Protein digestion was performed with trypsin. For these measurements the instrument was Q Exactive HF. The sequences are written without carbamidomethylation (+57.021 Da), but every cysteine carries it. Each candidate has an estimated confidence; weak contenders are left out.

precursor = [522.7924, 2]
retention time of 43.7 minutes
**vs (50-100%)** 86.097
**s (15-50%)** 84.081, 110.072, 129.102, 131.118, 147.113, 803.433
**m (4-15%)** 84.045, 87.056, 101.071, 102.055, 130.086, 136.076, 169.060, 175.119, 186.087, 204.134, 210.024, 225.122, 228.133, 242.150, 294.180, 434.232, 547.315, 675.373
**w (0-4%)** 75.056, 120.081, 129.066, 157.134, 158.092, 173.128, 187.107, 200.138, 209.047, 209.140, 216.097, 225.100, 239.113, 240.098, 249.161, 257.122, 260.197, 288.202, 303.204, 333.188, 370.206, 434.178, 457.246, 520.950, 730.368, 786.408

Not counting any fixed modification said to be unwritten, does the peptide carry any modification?
No, none to report.

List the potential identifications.
LQQQITSAR
Certainty: 99%

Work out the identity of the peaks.
175.119 (y1), 333.188 (y3), 434.232 (y4), 547.315 (y5), 675.373 (y6), 803.433 (y7), 242.150 (b2), 370.206 (b3), 158.092 (y1-NH3), 786.408 (y7-NH3), 457.246 (y8-H2O^2+), 225.122 (b2-NH3), 257.122 (internal-QQ), 84.045 (immonium Q-NH3), 86.097 (immonium L/I), 101.071 (immonium Q)